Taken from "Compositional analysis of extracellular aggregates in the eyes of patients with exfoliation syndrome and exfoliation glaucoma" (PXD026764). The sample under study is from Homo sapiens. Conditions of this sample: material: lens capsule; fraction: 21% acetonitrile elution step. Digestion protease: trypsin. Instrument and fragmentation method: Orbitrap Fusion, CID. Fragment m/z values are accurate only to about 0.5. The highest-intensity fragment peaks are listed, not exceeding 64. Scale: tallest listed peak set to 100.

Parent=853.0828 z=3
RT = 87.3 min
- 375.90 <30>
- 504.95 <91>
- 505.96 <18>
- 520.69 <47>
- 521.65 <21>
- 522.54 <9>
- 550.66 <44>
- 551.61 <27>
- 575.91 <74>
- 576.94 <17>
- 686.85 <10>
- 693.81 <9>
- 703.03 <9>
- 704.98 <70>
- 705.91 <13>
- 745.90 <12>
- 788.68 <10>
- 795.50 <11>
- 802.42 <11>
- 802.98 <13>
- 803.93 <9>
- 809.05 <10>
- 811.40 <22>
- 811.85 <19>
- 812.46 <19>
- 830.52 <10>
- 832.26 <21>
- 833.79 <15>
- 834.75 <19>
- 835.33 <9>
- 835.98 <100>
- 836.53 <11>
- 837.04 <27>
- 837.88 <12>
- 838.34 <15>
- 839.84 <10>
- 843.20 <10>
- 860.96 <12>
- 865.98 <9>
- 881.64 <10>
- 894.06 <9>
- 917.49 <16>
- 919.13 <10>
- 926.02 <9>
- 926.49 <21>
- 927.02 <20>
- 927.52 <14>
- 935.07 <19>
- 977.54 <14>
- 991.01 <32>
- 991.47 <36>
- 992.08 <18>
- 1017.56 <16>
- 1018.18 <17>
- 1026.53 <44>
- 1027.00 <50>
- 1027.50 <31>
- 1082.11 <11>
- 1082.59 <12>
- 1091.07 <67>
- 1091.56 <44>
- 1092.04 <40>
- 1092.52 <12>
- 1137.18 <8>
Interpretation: VSHLYGFGLMDAEAMVMEAEK[TMT6plex]
Chance of being right: 0.99
Competing matches: nothing close
Theoretical neutral mass: 2556.2265 Da | Explained intensity: 44% | Organism: Homo sapiens | Observed mass: 2556.227 Da | Residues the ladder does not order: V1-E13
Fragment matches: 375.90 y1, 504.95 y2, 575.91 y3, 704.98 y4, 835.98 y5, 935.07 y6, 1137.18 y8, 745.90 b14²⁺, 811.85 b15²⁺, 926.49 b17²⁺, 991.47 b18²⁺, 1027.00 b19²⁺, 1091.07 b20²⁺, 860.96 b8 or b16²⁺, 505.96 y2 iso1, 576.94 y3 iso1, 705.91 y4 iso1